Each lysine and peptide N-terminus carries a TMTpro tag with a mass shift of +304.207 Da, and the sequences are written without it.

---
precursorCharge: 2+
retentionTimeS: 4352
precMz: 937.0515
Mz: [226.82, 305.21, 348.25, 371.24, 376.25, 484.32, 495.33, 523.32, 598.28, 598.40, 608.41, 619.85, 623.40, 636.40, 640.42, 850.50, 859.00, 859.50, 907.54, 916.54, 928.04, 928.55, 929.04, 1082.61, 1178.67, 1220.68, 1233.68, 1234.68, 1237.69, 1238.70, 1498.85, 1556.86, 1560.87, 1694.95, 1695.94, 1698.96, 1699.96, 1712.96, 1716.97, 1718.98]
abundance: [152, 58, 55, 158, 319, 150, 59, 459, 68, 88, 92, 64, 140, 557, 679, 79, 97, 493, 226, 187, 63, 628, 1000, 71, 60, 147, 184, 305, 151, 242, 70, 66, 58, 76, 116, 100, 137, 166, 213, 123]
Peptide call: AFLPGSQIDLRPVR
Reliability: 0.90
Modified residues: only the fixed ones | Monoisotopic mass: 1872.0906 Da | Error: -1.2 ppm | Share of listed intensity explained: 65% | Bond coverage: 5 of 13 | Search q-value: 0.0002 | Observed mass: 1872.088 Da | Order taken from the database: P4-D9, L10-R11, P12-R14
Labelled peaks:
371.24 y(3)
640.42 y(5)
1237.69 y(11)
376.25 b(1)
523.32 b(2)
636.40 b(3)
1233.68 b(9)
623.40 y(5)-NH3
1220.68 y(11)-NH3
859.50 b(6)-H2O
348.25 a(1)
495.33 a(2)
608.41 a(3)
928.04 parent-H2O^2
928.55 parent-NH3^2
598.28 internal PGSQID
305.21 cleaved tag
929.04 parent-NH3^2+i

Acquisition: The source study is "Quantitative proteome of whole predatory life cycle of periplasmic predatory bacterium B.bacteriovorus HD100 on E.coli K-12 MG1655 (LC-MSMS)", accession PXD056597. Organism: Bdellovibrio bacteriovorus HD100. The sample: strain: HD100 and K-12 MG1655; material: cell pellet; genotype: wild type; medium: Ca/HEPES buffer. The digest was prepared with trypsin. For these measurements the instrument was Orbitrap Fusion Lumos.